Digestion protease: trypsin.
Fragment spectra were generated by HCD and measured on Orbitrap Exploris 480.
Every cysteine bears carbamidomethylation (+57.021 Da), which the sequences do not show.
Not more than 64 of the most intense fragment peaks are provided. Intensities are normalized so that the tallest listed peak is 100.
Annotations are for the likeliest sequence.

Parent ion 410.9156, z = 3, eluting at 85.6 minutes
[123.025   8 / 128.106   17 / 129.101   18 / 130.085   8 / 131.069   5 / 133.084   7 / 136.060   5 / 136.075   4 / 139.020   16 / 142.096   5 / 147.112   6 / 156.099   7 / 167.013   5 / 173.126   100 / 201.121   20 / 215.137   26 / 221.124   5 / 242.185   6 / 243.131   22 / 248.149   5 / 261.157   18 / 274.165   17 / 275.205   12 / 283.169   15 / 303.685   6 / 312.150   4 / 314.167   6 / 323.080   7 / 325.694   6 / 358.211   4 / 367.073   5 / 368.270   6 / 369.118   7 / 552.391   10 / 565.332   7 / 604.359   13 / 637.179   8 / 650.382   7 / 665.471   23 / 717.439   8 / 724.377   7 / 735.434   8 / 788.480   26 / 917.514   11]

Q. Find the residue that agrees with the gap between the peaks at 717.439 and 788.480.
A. It works out to 71.041, which fits alanine (A) (residue mass 71.037).

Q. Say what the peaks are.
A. [(147.112, "y1 +K"), (275.205, "y2 +K"), (604.359, "y5 +DTL"), (717.439, "y6 +L"), (788.480, "y7 +A"), (917.514, "y8 +E"), (565.332, "y10++ +VL"), (201.121, "b2 +TV"), (129.101, "y1-H2O"), (130.085, "y1-NH3"), (724.377, "b7-H2O"), (173.126, "a2"), (314.167, "int(LEA)")]

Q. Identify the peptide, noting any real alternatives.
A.
1. TVLEALDTLKK (confidence 99%)

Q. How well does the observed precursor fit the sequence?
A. Error in ppm: +1.5 (calculated m/z 410.9150).